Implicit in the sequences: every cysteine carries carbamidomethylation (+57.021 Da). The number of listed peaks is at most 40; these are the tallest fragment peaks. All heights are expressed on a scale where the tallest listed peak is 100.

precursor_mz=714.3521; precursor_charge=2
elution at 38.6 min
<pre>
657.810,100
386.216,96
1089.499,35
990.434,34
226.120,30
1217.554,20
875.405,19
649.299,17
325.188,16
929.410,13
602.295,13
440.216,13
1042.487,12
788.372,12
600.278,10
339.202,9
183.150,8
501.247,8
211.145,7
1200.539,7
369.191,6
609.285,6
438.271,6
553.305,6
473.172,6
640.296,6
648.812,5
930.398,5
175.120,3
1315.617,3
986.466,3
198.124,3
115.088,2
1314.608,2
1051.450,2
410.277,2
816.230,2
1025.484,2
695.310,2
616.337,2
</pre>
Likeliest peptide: IPQVDSWTDPNR
Certainty: firm, 99%
Could also be: none found
PTMs: none | Elemental formula: C62H94N18O21 | Error: +3.9 ppm | Backbone bonds with an ion: 10 of 11 | From protein: Homeobox protein Hox-D10 (HOXD10, P28358) | Species: Homo sapiens | Measured neutral mass: 1426.690 Da | Residues the ladder does not order: P10-N11
Labelled peaks:
<pre>
657.810,100 y11(2+)
386.216,96 y3
1089.499,35 y9
990.434,34 y8
226.120,30 int. PQ
1217.554,20 y10
875.405,19 y7
649.299,17 y11-NH3(2+)
325.188,16 int. PQV
929.410,13 ?
602.295,13 y5
440.216,13 int. PQVD
1042.487,12 b9
788.372,12 y6
600.278,10 y10-H2O(2+)
339.202,9 b3
183.150,8 a2
501.247,8 y4
211.145,7 b2
1200.539,7 y10-NH3
369.191,6 y3-NH3
609.285,6 y10(2+)
438.271,6 b4
553.305,6 b5
473.172,6 ?
640.296,6 ?
648.812,5 y11-H2O(2+)
930.398,5 ?
175.120,3 y1
1315.617,3 y11 isotope
986.466,3 ?
198.124,3 int. PQ-CO
115.088,2 ?
1314.608,2 y11
1051.450,2 ?
410.277,2 a4
816.230,2 ?
1025.484,2 ?
695.310,2 ?
616.337,2 ?
</pre>

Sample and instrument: The sample material stems from Homo sapiens. Ion dissociation was performed by HCD.